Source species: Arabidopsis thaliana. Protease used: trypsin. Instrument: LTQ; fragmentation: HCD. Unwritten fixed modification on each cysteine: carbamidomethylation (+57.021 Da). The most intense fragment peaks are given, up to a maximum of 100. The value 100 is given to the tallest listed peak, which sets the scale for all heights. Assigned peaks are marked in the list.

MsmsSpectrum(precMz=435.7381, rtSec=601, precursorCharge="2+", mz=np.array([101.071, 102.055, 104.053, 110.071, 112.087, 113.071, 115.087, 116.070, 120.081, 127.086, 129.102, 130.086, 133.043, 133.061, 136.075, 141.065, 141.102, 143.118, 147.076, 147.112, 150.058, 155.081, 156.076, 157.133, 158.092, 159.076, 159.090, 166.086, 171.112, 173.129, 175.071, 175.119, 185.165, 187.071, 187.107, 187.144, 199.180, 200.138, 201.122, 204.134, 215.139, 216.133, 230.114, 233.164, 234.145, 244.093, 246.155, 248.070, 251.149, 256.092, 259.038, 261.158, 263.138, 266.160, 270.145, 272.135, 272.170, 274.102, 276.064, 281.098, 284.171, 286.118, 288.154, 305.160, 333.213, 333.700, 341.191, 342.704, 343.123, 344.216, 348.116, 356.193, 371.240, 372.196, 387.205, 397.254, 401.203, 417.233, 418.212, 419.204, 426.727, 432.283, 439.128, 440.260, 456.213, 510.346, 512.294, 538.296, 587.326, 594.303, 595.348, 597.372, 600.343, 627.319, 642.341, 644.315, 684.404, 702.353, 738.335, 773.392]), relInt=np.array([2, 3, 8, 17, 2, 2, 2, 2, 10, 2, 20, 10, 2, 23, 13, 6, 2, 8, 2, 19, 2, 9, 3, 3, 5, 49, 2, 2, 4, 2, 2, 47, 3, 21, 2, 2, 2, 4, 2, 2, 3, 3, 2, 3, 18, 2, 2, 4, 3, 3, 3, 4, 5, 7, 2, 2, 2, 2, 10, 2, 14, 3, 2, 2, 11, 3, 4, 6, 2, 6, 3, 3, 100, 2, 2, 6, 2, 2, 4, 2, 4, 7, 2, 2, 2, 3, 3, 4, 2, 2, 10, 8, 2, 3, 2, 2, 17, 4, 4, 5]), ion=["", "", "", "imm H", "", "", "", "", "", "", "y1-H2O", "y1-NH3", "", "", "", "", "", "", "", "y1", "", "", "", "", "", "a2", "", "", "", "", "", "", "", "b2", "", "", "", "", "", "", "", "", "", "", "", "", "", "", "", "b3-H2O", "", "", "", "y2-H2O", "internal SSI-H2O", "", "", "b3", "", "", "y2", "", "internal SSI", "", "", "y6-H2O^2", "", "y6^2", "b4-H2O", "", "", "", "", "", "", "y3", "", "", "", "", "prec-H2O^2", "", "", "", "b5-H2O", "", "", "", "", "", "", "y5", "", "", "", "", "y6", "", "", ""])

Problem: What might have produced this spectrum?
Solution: DASSIIHK
Estimated probability: 99%

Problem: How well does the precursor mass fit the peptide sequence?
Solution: The theoretical value, m/z 435.7376, yields a relative error of +1.1 ppm.

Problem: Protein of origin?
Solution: Uncharacterized protein AT4g22290 (At4g22290, O49634), residues 760 to 767; the same sequence is also encoded elsewhere (other genes: 11).

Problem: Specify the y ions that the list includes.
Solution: y1, y2, y3, y5 and y6.